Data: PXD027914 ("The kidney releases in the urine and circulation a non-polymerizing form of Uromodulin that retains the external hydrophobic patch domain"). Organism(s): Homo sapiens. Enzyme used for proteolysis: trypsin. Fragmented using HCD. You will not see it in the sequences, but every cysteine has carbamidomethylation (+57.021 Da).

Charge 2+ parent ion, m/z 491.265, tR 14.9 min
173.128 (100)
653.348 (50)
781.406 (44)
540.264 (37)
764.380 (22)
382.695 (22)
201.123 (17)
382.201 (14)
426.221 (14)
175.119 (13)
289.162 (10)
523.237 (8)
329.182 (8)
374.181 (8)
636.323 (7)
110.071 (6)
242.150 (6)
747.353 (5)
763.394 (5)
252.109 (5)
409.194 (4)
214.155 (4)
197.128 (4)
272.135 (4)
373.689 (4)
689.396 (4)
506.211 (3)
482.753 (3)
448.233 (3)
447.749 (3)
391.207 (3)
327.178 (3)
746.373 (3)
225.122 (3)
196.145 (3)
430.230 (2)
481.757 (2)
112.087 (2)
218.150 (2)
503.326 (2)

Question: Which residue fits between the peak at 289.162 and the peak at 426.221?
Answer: The gap is 137.059, which matches histidine (H), residue mass 137.059.

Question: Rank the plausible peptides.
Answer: SLQLNHNR (confident, 99%)

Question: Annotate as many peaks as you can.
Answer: 110.071 is H immonium, 112.087 is R-NH3 immonium, 173.128 is a2, 175.119 is y1, 201.123 is b2, 214.155 is internal-LQ-CO, 242.150 is internal-LQ, 252.109 is internal-NH, 272.135 is y2-NH3, 289.162 is y2, 327.178 is y5++, 329.182 is b3, 382.695 is y6-NH3++, 391.207 is y6++, 409.194 is y3-NH3, 426.221 is y3, 447.749 is y7++, 482.753 is p-NH3++, 523.237 is y4-NH3, 540.264 is y4, 636.323 is y5-NH3, 653.348 is y5, 764.380 is y6-NH3, 781.406 is y6